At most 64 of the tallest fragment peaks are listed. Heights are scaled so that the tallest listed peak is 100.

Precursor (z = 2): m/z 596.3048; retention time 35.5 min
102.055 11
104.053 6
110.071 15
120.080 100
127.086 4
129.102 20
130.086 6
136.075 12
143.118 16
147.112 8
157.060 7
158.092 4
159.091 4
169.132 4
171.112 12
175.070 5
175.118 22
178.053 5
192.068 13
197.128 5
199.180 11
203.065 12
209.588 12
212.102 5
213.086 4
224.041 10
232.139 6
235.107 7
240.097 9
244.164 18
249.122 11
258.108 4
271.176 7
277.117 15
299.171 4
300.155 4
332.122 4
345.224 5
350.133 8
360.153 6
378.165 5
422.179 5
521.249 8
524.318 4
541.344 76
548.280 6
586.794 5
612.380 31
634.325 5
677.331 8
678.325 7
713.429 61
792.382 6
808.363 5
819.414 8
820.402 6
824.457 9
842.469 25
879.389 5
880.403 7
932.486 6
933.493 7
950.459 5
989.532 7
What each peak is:
m/z 102.055: imm(E)
m/z 120.080: imm(F)
m/z 143.118: int. LG-CO
m/z 158.092: y1-NH3
m/z 169.132: int. PV-CO
m/z 171.112: int. LG
m/z 175.070: a2
m/z 175.118: y1
m/z 197.128: int. PV
m/z 203.065: b2
m/z 232.139: y2
m/z 249.122: int. FE-CO
m/z 271.176: y5 2+
m/z 277.117: int. FE
m/z 332.122: b3-H2O
m/z 345.224: y3
m/z 350.133: b3
m/z 360.153: int. FET-H2O
m/z 378.165: int. FET
m/z 524.318: y5-NH3
m/z 541.344: y5
m/z 612.380: y6
m/z 713.429: y7
m/z 824.457: y8-H2O
m/z 842.469: y8
m/z 989.532: y9
Peptide call: SDFETAPVLGR
Confidence in the match: confident, 99%
Formula: C52H82N14O18
Monoisotopic mass: 1190.5932 Da
Precursor mass error: +1.6 ppm
Backbone bonds with an ion: 8 of 10
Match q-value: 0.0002
Measured neutral mass: 1190.595 Da
Residues whose order the peaks leave open: S1-D2, P7-V8

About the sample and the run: Proteins were proteolysed with trypsin. MS instrument: Q Exactive HF.